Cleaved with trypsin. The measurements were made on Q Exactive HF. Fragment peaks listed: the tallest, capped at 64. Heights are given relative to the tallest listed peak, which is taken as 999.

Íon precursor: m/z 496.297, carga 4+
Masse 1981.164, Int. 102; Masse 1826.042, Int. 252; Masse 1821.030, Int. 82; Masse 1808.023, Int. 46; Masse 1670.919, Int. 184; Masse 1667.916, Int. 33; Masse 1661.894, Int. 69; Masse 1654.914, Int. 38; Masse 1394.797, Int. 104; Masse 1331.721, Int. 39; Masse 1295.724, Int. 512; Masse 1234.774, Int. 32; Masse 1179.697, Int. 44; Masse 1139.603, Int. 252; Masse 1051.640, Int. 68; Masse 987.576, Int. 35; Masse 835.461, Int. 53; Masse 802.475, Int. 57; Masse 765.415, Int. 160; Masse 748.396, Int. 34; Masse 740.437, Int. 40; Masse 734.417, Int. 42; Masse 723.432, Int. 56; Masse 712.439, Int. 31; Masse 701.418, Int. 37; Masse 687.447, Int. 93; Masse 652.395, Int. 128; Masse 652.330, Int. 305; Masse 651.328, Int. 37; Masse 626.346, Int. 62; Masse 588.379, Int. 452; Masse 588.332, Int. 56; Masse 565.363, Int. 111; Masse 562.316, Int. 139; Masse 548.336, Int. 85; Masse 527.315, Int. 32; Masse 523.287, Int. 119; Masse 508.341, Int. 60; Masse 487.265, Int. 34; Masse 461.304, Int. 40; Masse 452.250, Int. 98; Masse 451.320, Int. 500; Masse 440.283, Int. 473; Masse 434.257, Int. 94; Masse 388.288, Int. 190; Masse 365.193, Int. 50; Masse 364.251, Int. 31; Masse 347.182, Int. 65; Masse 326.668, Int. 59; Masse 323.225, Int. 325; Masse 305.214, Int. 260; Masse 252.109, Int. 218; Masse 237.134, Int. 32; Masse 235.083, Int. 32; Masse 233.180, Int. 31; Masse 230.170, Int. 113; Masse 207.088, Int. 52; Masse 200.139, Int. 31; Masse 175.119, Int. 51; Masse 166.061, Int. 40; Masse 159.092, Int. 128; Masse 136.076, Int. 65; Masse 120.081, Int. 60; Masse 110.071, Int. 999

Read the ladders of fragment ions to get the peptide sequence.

Precursor neutral mass is 1981.159 Da (m/z 496.297, charge state 4+).

The y series goes from the C-terminus, and its starting value is water plus a proton (19.018):
y1 451.320: +432.302 = K(+304.21)
y2 588.379: +137.059 = H
y3 687.447: +99.068 = V
y4 802.475: +115.028 = D
y5 1234.774: +432.299 = K(+304.21)
From the last y ion up to MH+: 747.39 = residues left unassigned

b series, N-terminal end first, starting from the mass of a proton (1.007):
b1 434.257: +433.250 = E with the terminal +304.21
b2 562.316: +128.059 = Q
b3 748.396: +186.080 = W
b5 1295.724: +547.328 = a gap, perhaps D + K(+304.21)
b6 1394.797: +99.073 = V
What is left from the last b ion to MH+ less water: 569.36 = a gap, perhaps H + K(+304.21)

The match is [TMTpro]-EQWK[TMTpro]DVHK[TMTpro] (calculated mass 1981.157 Da).

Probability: 0.99
Interpreted peaks: {"immonium H": 110.071, "immonium W": 159.092, "tag ion": 305.214, "b1": 434.257, "y1": 451.320, "b2": 562.316, "y2": 588.379, "y3": 687.447, "internal WK[TMTpro]D": 734.417, "b3": 748.396, "y4": 802.475, "y5": 1234.774, "b5": 1295.724, "b6": 1394.797}